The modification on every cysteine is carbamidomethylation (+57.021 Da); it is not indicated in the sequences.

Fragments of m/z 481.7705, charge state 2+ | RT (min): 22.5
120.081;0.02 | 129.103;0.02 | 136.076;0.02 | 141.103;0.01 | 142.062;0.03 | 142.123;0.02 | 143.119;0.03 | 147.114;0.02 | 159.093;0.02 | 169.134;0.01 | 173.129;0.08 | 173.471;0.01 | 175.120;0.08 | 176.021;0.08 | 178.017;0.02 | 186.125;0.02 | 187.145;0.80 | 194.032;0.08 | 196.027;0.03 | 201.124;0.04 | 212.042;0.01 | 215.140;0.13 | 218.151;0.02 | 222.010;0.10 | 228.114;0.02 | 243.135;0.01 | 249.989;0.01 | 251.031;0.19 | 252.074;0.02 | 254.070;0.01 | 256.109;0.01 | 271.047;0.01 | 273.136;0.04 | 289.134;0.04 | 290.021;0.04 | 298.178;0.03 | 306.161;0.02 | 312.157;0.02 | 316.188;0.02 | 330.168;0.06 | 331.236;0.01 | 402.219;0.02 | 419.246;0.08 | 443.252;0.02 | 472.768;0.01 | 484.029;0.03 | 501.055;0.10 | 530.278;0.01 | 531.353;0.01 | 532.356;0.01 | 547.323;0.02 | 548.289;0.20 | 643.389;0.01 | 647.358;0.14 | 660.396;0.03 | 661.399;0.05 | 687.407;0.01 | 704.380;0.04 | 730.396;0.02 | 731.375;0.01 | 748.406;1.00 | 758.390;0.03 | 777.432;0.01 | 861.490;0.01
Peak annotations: y1 (175.120) | y2 (306.161) | y3 (419.246) | y4 (548.289) | y5 (647.358) | y6 (748.406) | y7 (861.490) | b2 (215.140) | b3 (316.188) | y2-NH3 (289.134) | y3-NH3 (402.219) | y4-H2O (530.278) | y6-H2O (730.396) | y6-NH3 (731.375) | b3-H2O (298.178) | a2 (187.145) | prec-H2O^2 (472.768) | internal-TV-CO (173.129) | internal-TV (201.124) | internal-EI (243.135) | internal-TVE-H2O (312.157) | internal-TVE (330.168) | internal-ITVE (443.252)
Top hit: TITVEIMR
Match confidence: near certain, 99%
Also possible: none
Formula: C41H75N11O13S; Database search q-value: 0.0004; Protein match: Small ribosomal subunit protein uS17 (rpsQ, Q1Q148); Protein positions: 26-33; Species: Kuenenia stuttgartiensis

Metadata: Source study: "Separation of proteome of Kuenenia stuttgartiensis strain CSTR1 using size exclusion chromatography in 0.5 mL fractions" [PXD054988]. The sample was taken from Candidatus Kuenenia stuttgartensis. Sample details: run type: fraction series; strain: CSTR1; material: cell extract; extract: size exclusion fraction F4 (0.5 mL); fraction: F4. The enzyme used for digestion was trypsin. Acquisition: HCD on Orbitrap Fusion.